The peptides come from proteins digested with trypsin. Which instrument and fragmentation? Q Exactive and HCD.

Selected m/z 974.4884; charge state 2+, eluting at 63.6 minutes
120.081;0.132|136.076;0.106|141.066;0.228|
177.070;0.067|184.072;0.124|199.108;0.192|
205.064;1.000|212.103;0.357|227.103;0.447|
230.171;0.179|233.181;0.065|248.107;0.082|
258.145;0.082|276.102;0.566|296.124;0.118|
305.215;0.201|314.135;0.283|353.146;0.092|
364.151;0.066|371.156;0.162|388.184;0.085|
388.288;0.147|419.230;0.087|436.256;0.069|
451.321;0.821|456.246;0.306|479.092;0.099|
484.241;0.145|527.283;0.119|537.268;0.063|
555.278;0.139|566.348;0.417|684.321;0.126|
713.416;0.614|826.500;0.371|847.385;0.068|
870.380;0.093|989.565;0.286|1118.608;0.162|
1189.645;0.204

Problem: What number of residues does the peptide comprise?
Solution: 15 amino acid residues.

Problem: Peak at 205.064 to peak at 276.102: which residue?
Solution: The gap is 71.038, which matches alanine (A), residue mass 71.037.

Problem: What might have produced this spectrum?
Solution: M[+15.9949]GAPESGLAEYLFDK[+304.2071] (prob. 99%)

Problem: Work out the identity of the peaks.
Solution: 120.081 immonium F; 136.076 immonium Y; 141.066 b(2)-CH4SO+; 177.070 a(2)+; 199.108 internal PE-CO; 205.064 b(2)+; 212.103 b(3)-CH4SO+; 227.103 internal PE; 248.107 a(3)+; 258.145 internal SGL; 276.102 b(3)+; 296.124 internal PES-H2O; 305.215 cleaved tag; 314.135 internal PES; 364.151 internal AEY; 371.156 internal PESG; 451.321 y(1)+; 484.241 internal PESGL; 555.278 internal PESGLA; 566.348 y(2)+; 713.416 y(3)+; 826.500 y(4)+; 989.565 y(5)+; 1118.608 y(6)+; 1189.645 y(7)+

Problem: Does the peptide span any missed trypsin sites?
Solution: Count: 0.

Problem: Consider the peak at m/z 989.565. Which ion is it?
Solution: The signal at m/z 989.565 corresponds to y(5)+, namely the last 5 residues (YLFDK), charge 1+.

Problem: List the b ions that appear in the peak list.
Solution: b2 and b3.